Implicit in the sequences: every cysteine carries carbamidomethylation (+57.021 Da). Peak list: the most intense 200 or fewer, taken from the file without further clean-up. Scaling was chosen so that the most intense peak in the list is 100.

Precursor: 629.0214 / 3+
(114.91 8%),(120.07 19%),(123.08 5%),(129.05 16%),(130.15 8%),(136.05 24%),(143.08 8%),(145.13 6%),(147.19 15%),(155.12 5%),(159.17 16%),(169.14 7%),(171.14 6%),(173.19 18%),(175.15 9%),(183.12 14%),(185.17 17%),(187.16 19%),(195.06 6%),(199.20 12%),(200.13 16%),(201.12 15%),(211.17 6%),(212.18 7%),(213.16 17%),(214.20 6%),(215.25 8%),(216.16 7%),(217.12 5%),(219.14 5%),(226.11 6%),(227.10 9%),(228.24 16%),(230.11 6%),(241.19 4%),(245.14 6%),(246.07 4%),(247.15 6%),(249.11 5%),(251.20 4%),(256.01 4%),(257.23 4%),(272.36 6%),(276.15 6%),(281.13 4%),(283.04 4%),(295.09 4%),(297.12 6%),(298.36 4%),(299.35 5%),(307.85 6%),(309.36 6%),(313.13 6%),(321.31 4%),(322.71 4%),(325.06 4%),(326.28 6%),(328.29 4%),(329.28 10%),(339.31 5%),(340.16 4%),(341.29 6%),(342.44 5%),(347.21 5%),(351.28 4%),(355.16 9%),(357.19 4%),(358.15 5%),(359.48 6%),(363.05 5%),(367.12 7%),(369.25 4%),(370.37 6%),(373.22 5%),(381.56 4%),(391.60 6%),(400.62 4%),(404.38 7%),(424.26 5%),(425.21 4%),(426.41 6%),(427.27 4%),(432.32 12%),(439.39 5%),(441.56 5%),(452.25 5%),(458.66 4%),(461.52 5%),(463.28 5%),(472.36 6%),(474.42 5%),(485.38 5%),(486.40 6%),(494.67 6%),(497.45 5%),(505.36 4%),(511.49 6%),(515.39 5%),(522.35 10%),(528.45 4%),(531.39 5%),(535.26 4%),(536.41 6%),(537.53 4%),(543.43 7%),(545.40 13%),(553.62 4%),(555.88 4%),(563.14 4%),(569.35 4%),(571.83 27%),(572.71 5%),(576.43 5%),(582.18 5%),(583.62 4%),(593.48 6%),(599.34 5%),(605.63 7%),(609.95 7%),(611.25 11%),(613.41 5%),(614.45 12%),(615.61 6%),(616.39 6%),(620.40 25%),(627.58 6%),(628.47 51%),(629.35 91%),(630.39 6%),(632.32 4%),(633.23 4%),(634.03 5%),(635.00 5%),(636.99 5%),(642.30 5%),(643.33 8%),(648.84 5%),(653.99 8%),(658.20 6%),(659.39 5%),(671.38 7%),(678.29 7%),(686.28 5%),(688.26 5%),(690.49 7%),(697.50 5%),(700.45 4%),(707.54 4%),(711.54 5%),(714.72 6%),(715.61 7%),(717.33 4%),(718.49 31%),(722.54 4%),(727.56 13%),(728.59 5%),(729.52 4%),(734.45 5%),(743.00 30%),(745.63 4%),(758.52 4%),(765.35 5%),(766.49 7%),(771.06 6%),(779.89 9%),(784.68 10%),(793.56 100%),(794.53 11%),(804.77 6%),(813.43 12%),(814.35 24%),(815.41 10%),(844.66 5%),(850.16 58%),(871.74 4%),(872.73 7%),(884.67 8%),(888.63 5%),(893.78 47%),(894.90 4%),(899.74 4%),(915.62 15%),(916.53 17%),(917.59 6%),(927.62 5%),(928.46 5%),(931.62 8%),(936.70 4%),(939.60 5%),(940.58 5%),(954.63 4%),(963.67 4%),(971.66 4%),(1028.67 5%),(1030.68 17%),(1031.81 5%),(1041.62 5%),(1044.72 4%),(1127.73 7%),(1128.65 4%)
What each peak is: a2 at 159.17 | y1 at 175.15 | b2 at 187.16 | y4 at 432.32 | y5 at 545.40 | b12^2 at 614.45 | b14-H2O^2 at 718.49 | b14^2 or y7-H2O at 727.56 | y14^2 at 743.00 | b7 at 758.52 | y15^2 at 793.56 | y16^2 at 850.16 | y17-H2O^2 at 884.67 | y17^2 at 893.78 | y9 at 915.62 | y10 at 1030.68 | y10 isotope at 1031.81 | y11 at 1127.73 | y11 isotope at 1128.65
Leading candidate: VSITSNRPDGLSILGLSR
Posterior probability: 99%
Modified residues: none | Formula: C80H141N25O27 | Monoisotopic mass: 1884.0429 Da | Error: -0.3 ppm | Bond coverage: 11 of 17 | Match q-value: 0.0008 | From protein: Phenylalanine--tRNA ligase beta subunit (pheT, P57230) | Residues: 160-177 | Precursor neutral mass: 1884.042 Da

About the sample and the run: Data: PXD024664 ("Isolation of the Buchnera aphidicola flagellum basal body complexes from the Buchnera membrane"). Sampled organism(s): Buchnera aphidicola str. APS (Acyrthosiphon pisum). Sample conditions: strain: APS (symbiont of Acyrthosiphon pisum); material: Buchnera cells isolated from pea aphids; host: Acyrthosiphon pisum line LSR1, 4th instar. Digestion of the proteins employed trypsin. MS/MS acquired on Orbitrap Fusion. MS2 resolution: low (0.5 m/z tolerance).